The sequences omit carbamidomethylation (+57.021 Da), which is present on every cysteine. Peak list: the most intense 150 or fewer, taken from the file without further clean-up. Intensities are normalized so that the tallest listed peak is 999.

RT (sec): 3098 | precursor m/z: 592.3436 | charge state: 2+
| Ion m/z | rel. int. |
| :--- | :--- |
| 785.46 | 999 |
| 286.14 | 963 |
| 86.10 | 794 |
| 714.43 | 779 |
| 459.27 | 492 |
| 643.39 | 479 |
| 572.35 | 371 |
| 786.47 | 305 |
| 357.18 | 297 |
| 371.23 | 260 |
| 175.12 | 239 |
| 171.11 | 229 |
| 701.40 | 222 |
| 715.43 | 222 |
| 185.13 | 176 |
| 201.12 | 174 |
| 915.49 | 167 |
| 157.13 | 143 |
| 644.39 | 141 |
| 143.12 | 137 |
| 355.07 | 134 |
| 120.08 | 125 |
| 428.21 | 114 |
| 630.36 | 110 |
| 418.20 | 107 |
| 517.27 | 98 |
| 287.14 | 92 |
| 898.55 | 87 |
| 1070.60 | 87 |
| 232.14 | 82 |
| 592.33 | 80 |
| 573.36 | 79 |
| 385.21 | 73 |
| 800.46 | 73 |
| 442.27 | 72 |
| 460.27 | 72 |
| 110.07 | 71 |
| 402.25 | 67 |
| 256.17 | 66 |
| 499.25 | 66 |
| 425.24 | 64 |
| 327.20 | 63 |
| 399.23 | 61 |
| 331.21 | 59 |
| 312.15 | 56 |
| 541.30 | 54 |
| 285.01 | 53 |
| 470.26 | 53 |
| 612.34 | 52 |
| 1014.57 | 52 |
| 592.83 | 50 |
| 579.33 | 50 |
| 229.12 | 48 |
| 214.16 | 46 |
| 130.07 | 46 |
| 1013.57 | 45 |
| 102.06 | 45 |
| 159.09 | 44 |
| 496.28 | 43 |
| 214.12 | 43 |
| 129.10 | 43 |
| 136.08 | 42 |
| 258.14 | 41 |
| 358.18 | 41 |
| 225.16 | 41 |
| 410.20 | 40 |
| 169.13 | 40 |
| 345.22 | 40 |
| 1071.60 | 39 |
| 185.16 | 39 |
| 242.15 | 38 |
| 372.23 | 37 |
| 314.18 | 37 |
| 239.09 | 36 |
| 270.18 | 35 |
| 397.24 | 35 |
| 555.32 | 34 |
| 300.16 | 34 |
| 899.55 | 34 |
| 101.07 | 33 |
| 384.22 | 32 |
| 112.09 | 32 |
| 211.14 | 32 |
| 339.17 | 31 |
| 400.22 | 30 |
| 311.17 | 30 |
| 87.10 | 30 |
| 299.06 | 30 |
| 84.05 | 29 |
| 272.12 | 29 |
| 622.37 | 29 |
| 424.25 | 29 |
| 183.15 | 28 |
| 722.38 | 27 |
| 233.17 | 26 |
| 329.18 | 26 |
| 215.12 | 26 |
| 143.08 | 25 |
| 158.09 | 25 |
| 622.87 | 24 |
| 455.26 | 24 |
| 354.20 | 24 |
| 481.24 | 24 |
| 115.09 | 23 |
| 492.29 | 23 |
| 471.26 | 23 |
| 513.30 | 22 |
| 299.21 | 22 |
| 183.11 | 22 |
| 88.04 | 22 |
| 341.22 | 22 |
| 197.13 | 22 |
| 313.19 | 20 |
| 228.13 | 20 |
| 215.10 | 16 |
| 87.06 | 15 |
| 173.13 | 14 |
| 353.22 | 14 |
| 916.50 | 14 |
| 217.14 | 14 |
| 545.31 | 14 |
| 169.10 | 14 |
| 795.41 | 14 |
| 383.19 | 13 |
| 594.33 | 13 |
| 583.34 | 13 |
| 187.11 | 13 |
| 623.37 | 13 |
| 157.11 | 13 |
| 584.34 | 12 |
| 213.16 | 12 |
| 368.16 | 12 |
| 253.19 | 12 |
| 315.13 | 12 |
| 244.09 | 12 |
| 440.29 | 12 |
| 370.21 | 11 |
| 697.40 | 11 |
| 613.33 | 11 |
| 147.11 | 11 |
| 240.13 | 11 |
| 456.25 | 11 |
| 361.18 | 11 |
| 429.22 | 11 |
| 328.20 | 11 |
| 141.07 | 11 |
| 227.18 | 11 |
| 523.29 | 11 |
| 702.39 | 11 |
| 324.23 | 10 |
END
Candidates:
1. LGDIAAAIGAVGR 0.99
Error: +0.5 ppm
Explained intensity: 73%
Bonds covered: 12 of 12
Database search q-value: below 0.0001
Source protein: Methionine aminopeptidase (map, Q0RJD0)
Stretches of unproven order: none
Assignments:
- 86.10: imm. L/I
- 87.10: imm. L/I 13C
- 88.04: imm. D
- 112.09: imm. R-NH3
- 115.09: int AA-CO
- 143.08: int AA
- 143.12: a2
- 157.11: y1-H2O
- 157.13: int IA-CO
- 158.09: y1-NH3
- 171.11: b2
- 175.12: y1
- 185.13: int IA
- 201.12: int DI-CO
- 214.12: int AAA
- 215.12: y2-NH3
- 228.13: int GAV
- 229.12: int DI
- 232.14: y2
- 242.15: int AIG
- 256.17: int IAA
- 258.14: a3
- 286.14: b3
- 287.14: b3 13C
- 300.16: int DIA
- 313.19: int AAIG
- 314.18: y3-NH3
- 327.20: int IAAA
- 331.21: y3
- 341.22: int IGAV
- 357.18: int GDIA
- 358.18: int GDIA 13C
- 371.23: a4
- 399.23: b4
- 402.25: y4
- 442.27: a5
- 459.27: y5
- 460.27: y5 13C
- 470.26: b5
- 471.26: b5 13C
- 513.30: a6
- 523.29: b6-H2O
- 541.30: b6
- 555.32: y6-NH3
- 572.35: y6
- 573.36: y6 13C
- 583.34: parent-H2O(2+)
- 584.34: a7
- 594.33: b7-H2O
- 612.34: b7
- 643.39: y7
- 644.39: y7 13C
- 697.40: y8-NH3
- 714.43: y8
- 715.43: y8 13C
- 785.46: y9
- 786.47: y9 13C
- 898.55: y10
- 899.55: y10 13C
- 1013.57: y11
- 1014.57: y11 13C
- 1070.60: y12
- 1071.60: y12 13C

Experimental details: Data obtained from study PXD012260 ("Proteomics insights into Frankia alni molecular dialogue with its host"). Sample organism: Frankia alni ACN14a. The sample: strain: ACN14a. Protease used: trypsin. Spectrometer: Q Exactive.